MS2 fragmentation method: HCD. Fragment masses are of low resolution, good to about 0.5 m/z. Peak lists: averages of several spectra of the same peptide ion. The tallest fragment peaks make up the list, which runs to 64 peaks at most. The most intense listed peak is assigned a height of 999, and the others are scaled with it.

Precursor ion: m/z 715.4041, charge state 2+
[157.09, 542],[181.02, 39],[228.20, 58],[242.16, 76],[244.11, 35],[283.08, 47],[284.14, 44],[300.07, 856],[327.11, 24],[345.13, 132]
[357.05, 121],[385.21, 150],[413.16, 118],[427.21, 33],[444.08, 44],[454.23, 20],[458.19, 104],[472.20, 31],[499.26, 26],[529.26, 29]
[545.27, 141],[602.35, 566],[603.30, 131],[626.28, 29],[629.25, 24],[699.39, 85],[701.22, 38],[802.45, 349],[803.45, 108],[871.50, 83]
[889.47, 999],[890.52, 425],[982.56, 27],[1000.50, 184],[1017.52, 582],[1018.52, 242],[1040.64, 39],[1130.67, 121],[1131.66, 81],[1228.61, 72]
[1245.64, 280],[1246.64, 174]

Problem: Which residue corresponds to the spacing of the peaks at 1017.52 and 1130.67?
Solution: A residue mass of 113.08, that of leucine or isoleucine (L/I), matches the observed gap of 113.15.

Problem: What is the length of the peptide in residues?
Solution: Residues: 14.

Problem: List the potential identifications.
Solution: AIDLQSSIGSLIGR
Probability correct: 99%

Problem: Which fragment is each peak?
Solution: y9 at 889.47 | b3 at 300.07 | y10 at 1017.52 | y6 at 602.35 | a2 or y1-H2O at 157.09 | y9 isotope at 890.52 | y8 at 802.45 | y12 at 1245.64 | y10 isotope at 1018.52 | y10-NH3 at 1000.50 | y12 isotope at 1246.64 | a4 at 385.21 | y5 at 545.27 | y3 at 345.13 | y6 isotope at 603.30 | y11 at 1130.67 | b4 at 413.16 | y8 isotope at 803.45 | y4 at 458.19 | y9-H2O at 871.50 | y11 isotope at 1131.66 | y12-NH3 at 1228.61 | b3-NH3 at 283.08 | y3-H2O at 327.11

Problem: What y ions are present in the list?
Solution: y3, y4, y5, y6, y8, y9, y10, y11 and y12.

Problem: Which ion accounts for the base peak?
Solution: m/z 889.47, ion y9, the last 9 residues (SSIGSLIGR), charge 1+.